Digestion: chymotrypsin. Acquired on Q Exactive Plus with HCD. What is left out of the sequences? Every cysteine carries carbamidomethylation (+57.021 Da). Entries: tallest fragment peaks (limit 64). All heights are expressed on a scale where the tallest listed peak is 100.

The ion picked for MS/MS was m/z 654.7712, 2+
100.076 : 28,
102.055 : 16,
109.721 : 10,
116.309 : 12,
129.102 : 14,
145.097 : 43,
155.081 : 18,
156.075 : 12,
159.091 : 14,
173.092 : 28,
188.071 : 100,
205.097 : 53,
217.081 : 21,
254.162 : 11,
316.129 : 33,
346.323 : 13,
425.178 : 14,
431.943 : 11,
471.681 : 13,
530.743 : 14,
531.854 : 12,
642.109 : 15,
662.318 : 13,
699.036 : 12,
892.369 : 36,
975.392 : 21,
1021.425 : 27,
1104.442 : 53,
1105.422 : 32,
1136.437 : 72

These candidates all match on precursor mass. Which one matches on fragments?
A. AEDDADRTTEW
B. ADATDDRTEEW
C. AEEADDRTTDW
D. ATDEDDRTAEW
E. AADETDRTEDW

D, peptide ATDEDDRTAEW.

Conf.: 0.99
Fragment matches:
* 102.055 = imm(E)
* 145.097 = a(2)
* 155.081 = b(2)-H2O
* 159.091 = imm(W)
* 173.092 = b(2)
* 205.097 = y(1)
* 217.081 = int. TD
* 316.129 = y(2)-H2O
* 662.318 = y(5)
* 892.369 = y(7)
* 975.392 = b(9)
* 1021.425 = y(8)
* 1104.442 = b(10)
* 1136.437 = y(9)